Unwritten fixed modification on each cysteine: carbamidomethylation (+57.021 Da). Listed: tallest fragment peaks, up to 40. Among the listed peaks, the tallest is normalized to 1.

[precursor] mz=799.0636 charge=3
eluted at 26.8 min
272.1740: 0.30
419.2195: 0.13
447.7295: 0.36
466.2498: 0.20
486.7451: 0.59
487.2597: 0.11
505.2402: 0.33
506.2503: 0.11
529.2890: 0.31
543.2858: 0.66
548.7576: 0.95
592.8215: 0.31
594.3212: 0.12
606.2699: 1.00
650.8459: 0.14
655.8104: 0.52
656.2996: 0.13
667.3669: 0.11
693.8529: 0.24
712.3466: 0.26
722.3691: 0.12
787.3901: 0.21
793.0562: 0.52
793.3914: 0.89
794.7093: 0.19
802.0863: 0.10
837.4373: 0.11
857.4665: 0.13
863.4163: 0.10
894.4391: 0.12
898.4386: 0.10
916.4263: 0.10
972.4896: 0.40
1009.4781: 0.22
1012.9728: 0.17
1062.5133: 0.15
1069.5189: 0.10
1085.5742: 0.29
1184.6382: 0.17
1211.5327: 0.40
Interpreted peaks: 272.17 (y(2)), 466.25 (y(4)), 837.44 (y(8)), 419.22 (y(8)^2+), 894.44 (y(9)), 447.73 (y(9)^2+), 1009.48 (y(10)), 505.24 (y(10)^2+), 548.76 (y(11)^2+), 1211.53 (y(12)), 606.27 (y(12)^2+), 655.81 (y(13)^2+), 712.35 (y(14)^2+), 857.47 (b(8)), 972.49 (b(9)), 486.75 (b(9)^2+), 1085.57 (b(10)), 543.29 (b(10)^2+), 1184.64 (b(11)), 592.82 (b(11)^2+), 693.85 (b(13)^2+), 1062.51 (b(21)^2+), 793.06 (precursor-H2O^3+), 793.39 (precursor-NH3^3+)
Candidate: LANRPSAFDLVDSN(+0.98)GGNTVGHPR 0.90
Mods: deamidation on N14; Precursor mass error: +0.6 ppm; Share of listed intensity explained: 81%; Cleavages seen: 10 of 22; Neutral mass: 2394.169 Da; Residues whose order the peaks leave open: L1-F8, G16-V19, G20-H21, P22-R23

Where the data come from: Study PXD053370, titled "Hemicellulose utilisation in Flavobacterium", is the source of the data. Material from Flavobacterium sp. F52 was analysed. Sample conditions: strain: DSM2064 (UW101); material: whole cells; medium: minimal A medium with glucose. Digested with trypsin. Spectra from Orbitrap Fusion.